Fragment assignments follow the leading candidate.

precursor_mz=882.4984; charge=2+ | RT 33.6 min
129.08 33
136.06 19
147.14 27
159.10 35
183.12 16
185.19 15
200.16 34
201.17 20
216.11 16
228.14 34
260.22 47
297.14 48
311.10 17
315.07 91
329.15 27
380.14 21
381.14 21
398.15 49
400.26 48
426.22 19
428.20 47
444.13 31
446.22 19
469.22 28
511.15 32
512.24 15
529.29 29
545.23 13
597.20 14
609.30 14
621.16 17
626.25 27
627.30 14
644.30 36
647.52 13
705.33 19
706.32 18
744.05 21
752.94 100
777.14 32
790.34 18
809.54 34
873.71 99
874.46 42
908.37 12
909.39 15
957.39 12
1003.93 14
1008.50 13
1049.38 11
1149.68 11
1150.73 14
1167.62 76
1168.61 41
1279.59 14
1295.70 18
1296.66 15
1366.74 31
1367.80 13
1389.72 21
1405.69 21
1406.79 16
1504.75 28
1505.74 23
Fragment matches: 147.14 -> y1, 260.22 -> y2, 446.22 -> y4, 957.39 -> y8, 1167.62 -> y10, 1295.70 -> y11, 1366.74 -> y12, 777.14 -> y13^2, 398.15 -> b3, 469.22 -> b4, 597.20 -> b5, 1389.72 -> b12, 1504.75 -> b13, 752.94 -> b13^2, 809.54 -> b14^2, 129.08 -> y1-18, 428.20 -> y4-18, 1149.68 -> y10-18, 380.14 -> b3-18, 381.14 -> b3-17, 790.34 -> b7-17, 873.71 -> precursor-18^2, 874.46 -> precursor-17^2, 159.10 -> imm. W, 1168.61 -> y10 iso1, 1296.66 -> y11 iso1, 1367.80 -> y12 iso1, 1505.74 -> b13 iso1
Match: NPWAKPLRQVQADLK (high)
Elemental formula: C80H130N24O21; Calculated mass: 1762.9842 Da; Precursor mass error: -1.1 ppm; Matched intensity: 53%; Backbone bonds with an ion: 9 of 14; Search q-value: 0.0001

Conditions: Proteolysis: trypsin. The instrument in this experiment was Orbitrap Fusion; ions were fragmented by HCD. Fragment tolerance: 0.5 m/z.